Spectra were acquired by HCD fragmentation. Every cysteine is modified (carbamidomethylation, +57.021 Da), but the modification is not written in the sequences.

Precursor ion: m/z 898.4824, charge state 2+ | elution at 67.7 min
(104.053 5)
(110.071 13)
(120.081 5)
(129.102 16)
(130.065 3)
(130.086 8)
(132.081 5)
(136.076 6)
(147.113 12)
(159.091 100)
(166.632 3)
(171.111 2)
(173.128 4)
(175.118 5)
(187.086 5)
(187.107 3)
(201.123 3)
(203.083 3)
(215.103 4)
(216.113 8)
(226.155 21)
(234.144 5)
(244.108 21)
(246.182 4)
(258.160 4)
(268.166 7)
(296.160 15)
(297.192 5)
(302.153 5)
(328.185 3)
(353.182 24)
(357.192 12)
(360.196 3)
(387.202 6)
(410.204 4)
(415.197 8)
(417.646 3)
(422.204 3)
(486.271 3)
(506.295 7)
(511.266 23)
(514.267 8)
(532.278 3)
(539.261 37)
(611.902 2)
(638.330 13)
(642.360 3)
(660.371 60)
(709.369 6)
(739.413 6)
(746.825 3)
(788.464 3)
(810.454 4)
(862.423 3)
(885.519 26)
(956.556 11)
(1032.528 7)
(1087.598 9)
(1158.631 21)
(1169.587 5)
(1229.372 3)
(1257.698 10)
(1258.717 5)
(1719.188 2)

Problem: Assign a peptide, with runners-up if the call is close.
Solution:
1. (-17.03)-QALGWVAMAPKPGPYVK (99%)

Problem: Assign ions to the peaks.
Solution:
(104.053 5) imm M
(110.071 13) ?
(120.081 5) ?
(129.102 16) y1-H2O
(130.065 3) ?
(130.086 8) y1-NH3
(132.081 5) ?
(136.076 6) imm Y
(147.113 12) y1
(159.091 100) imm W
(166.632 3) ?
(171.111 2) LG internal
(173.128 4) ?
(175.118 5) ?
(187.086 5) ?
(187.107 3) ?
(201.123 3) ?
(203.083 3) AM internal
(215.103 4) ?
(216.113 8) GW-CO internal
(226.155 21) PK internal
(234.144 5) ?
(244.108 21) GW internal
(246.182 4) y2
(258.160 4) ?
(268.166 7) a3
(296.160 15) b3
(297.192 5) APK internal
(302.153 5) VAM internal
(328.185 3) ?
(353.182 24) b4
(357.192 12) LGW internal
(360.196 3) ?
(387.202 6) ?
(410.204 4) ?
(415.197 8) PGPY internal
(417.646 3) ?
(422.204 3) ?
(486.271 3) ?
(506.295 7) y4
(511.266 23) a5
(514.267 8) PGPYV internal
(532.278 3) ?
(539.261 37) b5
(611.902 2) ?
(638.330 13) b6
(642.360 3) ?
(660.371 60) y6
(709.369 6) b7
(739.413 6) ?
(746.825 3) ?
(788.464 3) y7
(810.454 4) ?
(862.423 3) ?
(885.519 26) y8
(956.556 11) y9
(1032.528 7) ?
(1087.598 9) y10
(1158.631 21) y11
(1169.587 5) ?
(1229.372 3) ?
(1257.698 10) y12
(1258.717 5) ?
(1719.188 2) ?

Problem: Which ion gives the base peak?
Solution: m/z 159.091 = imm W; the immonium ion of tryptophan.

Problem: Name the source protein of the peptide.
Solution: Adenylyl cyclase-associated protein 1 (CAP1, Q01518), residues 139 to 155.

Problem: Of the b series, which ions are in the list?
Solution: b3, b4, b5, b6 and b7.